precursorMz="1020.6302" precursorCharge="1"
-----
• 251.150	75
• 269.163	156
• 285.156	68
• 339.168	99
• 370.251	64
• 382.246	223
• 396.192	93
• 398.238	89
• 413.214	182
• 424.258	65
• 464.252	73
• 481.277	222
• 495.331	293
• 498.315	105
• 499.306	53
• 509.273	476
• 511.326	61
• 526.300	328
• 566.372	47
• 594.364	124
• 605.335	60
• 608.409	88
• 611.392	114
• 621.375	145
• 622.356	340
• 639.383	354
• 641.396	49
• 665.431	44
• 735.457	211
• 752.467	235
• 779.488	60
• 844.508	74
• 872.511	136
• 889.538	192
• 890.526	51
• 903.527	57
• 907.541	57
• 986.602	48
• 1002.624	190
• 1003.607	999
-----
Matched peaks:
251.150,y(2)-18
269.163,y(2)
285.156,internal LNG
382.246,y(3)
396.192,b(4)-17
398.238,internal LNGI
413.214,b(4)
495.331,y(4)
509.273,b(5)-17
526.300,b(5)
608.409,y(5)
611.392,a(6)
621.375,b(6)-18
622.356,b(6)-17
639.383,b(6)
665.431,y(6)
735.457,b(7)-17
752.467,b(7)
779.488,y(7)
872.511,b(8)-17
889.538,b(8)
1002.624,precursor-18
1003.607,precursor-17
Rank 1: QLNGILLHL (prob. 0.99)
PTMs: none | Calculated mass: 1019.6128 Da | Precursor error: +10.0 ppm | Explained intensity: 80% | Bonds covered: 7 of 8 | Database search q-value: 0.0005 | From protein: Keratin, type I cytoskeletal 18 (KRT18, P05783) | Protein's organism: Homo sapiens

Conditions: The sample originates from Homo sapiens. Digestion: none; peptides measured without protease treatment. MS instrument: timsTOF SCP.